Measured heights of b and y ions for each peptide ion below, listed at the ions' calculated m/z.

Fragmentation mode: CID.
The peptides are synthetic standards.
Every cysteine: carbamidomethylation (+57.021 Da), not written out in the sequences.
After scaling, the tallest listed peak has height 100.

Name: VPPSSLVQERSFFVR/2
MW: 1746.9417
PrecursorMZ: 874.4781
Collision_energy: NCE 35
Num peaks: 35
274.187 4 y_2
294.181 1 b_3
381.213 3 b_4
421.256 5 y_3
468.245 1 b_5
547.304 1 b_10 2+
568.324 11 y_4
581.329 20 b_6
584.317 3 y_9 2+
640.859 4 y_10 2+
655.356 36 y_5
664.354 3 b_12 2+
680.398 12 b_7
684.375 8 y_11 2+
727.891 5 y_12 2+
737.888 20 b_13 2+
776.418 59 y_13 2+
787.422 8 b_14 2+
808.456 9 b_8
811.457 52 y_6
824.944 100 y_14 2+
937.499 20 b_9
940.500 3 y_7
1068.558 3 y_8
1093.600 14 b_10
1167.627 6 y_9
1180.632 6 b_11
1280.711 2 y_10
1327.700 6 b_12
1367.743 2 y_11
1454.775 9 y_12
1474.769 11 b_13
1551.828 13 y_13
1573.837 48 b_14
1648.881 1 y_14

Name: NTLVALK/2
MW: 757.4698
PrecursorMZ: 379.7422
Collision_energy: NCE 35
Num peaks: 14
147.113 3 y_1
215.655 1 y_4 2+
216.098 44 b_2
260.197 3 y_2
272.197 1 y_5 2+
322.721 4 y_6 2+
329.182 9 b_3
331.234 10 y_3
428.250 4 b_4
430.302 30 y_4
499.287 2 b_5
543.386 100 y_5
612.372 3 b_6
644.434 6 y_6

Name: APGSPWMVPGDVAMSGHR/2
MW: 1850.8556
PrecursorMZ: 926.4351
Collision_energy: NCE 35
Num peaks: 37
312.178 1 y_2
313.151 1 b_4
369.199 1 y_3
410.203 1 b_5
456.231 2 y_4
465.217 1 y_9 2+
513.743 1 y_10 2+
563.277 1 y_11 2+
587.272 2 y_5
596.283 2 b_6
628.797 1 y_12 2+
658.309 5 y_6
727.323 6 b_7
757.377 11 y_7
770.363 20 y_14 2+
813.879 2 y_15 2+
826.392 27 b_8
839.379 1 b_17 2+
842.390 10 y_16 2+
872.404 2 y_8
890.917 8 y_17 2+
929.426 1 y_9
980.466 1 b_10
1026.479 100 y_10
1095.493 5 b_11
1125.547 18 y_11
1194.561 1 b_12
1256.587 9 y_12
1265.598 1 b_13
1396.639 1 b_14
1442.667 2 y_13
1483.671 1 b_15
1539.719 7 y_14
1540.692 5 b_16
1626.752 1 y_15
1677.751 1 b_17
1683.773 1 y_16

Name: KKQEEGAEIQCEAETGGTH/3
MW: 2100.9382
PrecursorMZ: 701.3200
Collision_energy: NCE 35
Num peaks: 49
257.124 4 y_2
257.197 4 b_2
301.132 1 y_6 2+
314.146 4 y_3
322.174 2 b_5 2+
350.685 2 b_6 2+
371.167 18 y_4
385.256 3 b_3
386.203 3 b_7 2+
401.172 5 y_8 2+
450.725 20 b_8 2+
472.215 41 y_5
481.188 13 y_9 2+
507.267 24 b_9 2+
514.298 5 b_4
545.217 14 y_10 2+
571.296 42 b_10 2+
601.258 40 y_6
601.759 40 y_11 2+
643.341 18 b_5
651.311 39 b_11 2+
666.280 6 y_12 2+
672.295 53 y_7
700.362 1 b_6
701.799 1 y_13 2+
715.833 24 b_12 2+
730.310 3 y_14 2+
751.351 26 b_13 2+
771.400 10 b_7
794.831 4 y_15 2+
801.337 33 y_8
815.872 35 b_14 2+
859.352 5 y_16 2+
866.396 14 b_15 2+
894.907 3 b_16 2+
900.442 100 b_8
923.381 6 y_17 2+
923.418 6 b_17 2+
961.368 70 y_9
973.942 25 b_18 2+
987.429 10 y_18 2+
1013.526 33 b_9
1089.427 17 y_10
1141.585 13 b_10
1202.511 4 y_11
1301.615 1 b_11
1331.553 1 y_12
1402.590 1 y_13
1717.697 1 y_16

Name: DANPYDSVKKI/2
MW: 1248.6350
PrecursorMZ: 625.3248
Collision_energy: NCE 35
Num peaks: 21
187.071 4 b_2
260.197 10 y_2
301.114 12 b_3
388.292 6 y_3
398.167 4 b_4
475.271 49 y_8 2+
487.360 3 y_4
532.293 36 y_9 2+
559.777 14 b_10 2+
561.230 5 b_5
567.811 100 y_10 2+
574.392 31 y_5
676.257 7 b_6
689.419 15 y_6
763.289 3 b_7
852.483 6 y_7
862.358 10 b_8
949.535 77 y_8
990.453 3 b_9
1063.578 5 y_9
1118.548 3 b_10

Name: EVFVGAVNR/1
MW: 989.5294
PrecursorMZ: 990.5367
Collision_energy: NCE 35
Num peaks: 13
289.162 2 y_2
376.187 4 b_3
388.230 4 y_3
459.267 8 y_4
475.255 1 b_4
516.289 13 y_5
532.277 4 b_5
603.314 24 b_6
615.357 10 y_6
702.382 10 b_7
762.426 14 y_7
816.425 2 b_8
861.494 100 y_8

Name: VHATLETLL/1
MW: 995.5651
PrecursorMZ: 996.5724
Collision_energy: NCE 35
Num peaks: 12
308.172 1 b_3
346.234 1 y_3
409.219 2 b_4
475.276 1 y_4
522.303 7 b_5
588.360 1 y_5
651.346 16 b_6
689.408 1 y_6
752.394 21 b_7
760.445 1 y_7
865.478 100 b_8
897.504 1 y_8

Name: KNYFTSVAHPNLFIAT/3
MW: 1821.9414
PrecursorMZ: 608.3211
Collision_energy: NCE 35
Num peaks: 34
191.103 1 y_2
243.145 1 b_2
277.142 1 b_4 2+
304.187 1 y_3
371.182 1 b_6 2+
406.208 1 b_3
451.255 1 y_4
456.235 1 b_8 2+
524.764 9 b_9 2+
541.803 1 y_10 2+
553.277 1 b_4
564.339 1 y_5
573.291 1 b_10 2+
585.319 1 y_11 2+
630.312 1 b_11 2+
654.325 1 b_5
678.382 1 y_6
686.854 7 b_12 2+
741.357 1 b_6
760.388 30 b_13 2+
775.435 1 y_7
790.909 1 y_14 2+
816.930 100 b_14 2+
840.425 6 b_7
847.930 1 y_15 2+
852.449 75 b_15 2+
911.462 2 b_8
912.494 1 y_8
983.531 1 y_9
1048.521 1 b_9
1082.599 1 y_10
1259.617 1 b_11
1270.679 1 y_12
1519.769 1 b_13

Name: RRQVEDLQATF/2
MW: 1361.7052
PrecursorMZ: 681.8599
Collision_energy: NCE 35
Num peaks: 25
267.134 4 y_2
313.210 12 b_2
335.193 10 b_5 2+
338.171 2 y_3
392.707 100 b_6 2+
441.268 2 b_3
449.249 8 b_7 2+
466.230 2 y_4
513.278 33 b_8 2+
540.336 13 b_4
548.797 19 b_9 2+
579.314 13 y_5
599.320 21 b_10 2+
603.809 1 y_10 2+
669.379 7 b_5
694.341 1 y_6
784.406 55 b_6
823.383 1 y_7
897.490 2 b_7
922.452 1 y_8
1025.549 1 b_8
1050.510 1 y_9
1096.586 1 b_9
1197.633 1 b_10
1206.611 1 y_10

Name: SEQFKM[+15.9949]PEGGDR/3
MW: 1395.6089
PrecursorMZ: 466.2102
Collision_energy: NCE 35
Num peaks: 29
145.577 1 y_2 2+
175.119 2 y_1
217.082 18 b_2
267.119 1 y_5 2+
290.146 1 y_2
310.656 1 b_5 2+
315.646 16 y_6 2+
345.140 7 b_3
347.167 1 y_3
384.173 6 b_6 2+
404.189 15 y_4
432.700 2 b_7 2+
453.211 28 y_8 2+
492.209 6 b_4
497.221 7 b_8 2+
525.732 1 b_9 2+
526.745 35 y_9 2+
533.231 1 y_5
590.774 100 y_10 2+
611.756 1 b_11 2+
620.304 4 b_5
630.284 11 y_6
655.296 1 y_11 2+
767.339 5 b_6
777.320 1 y_7
905.415 1 y_8
993.435 1 b_8
1052.483 1 y_9
1107.478 1 b_10

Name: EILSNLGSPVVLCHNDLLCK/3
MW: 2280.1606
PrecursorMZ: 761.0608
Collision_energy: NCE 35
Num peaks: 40
243.134 1 b_2
267.159 1 y_4 2+
307.143 1 y_2
356.218 1 b_3
420.228 1 y_3
443.250 1 b_4
450.224 1 y_7 2+
530.239 1 y_8 2+
533.312 1 y_4
557.293 1 b_5
586.781 1 y_9 2+
636.315 2 y_10 2+
648.339 1 y_5
670.377 4 b_6
685.850 1 y_11 2+
727.398 1 b_7
734.376 7 y_12 2+
762.381 1 y_6
777.892 11 y_13 2+
806.403 100 y_14 2+
814.430 1 b_8
817.422 1 b_15 2+
862.945 29 y_15 2+
874.935 1 b_16 2+
899.440 1 y_7
911.483 4 b_9
919.966 13 y_16 2+
931.477 1 b_17 2+
963.482 41 y_17 2+
1010.552 1 b_10
1020.024 31 y_18 2+
1059.471 1 y_8
1076.566 1 y_19 2+
1109.620 1 b_11
1172.555 1 y_9
1222.704 1 b_12
1271.624 1 y_10
1382.735 1 b_13
1467.745 1 y_12
1611.798 1 y_14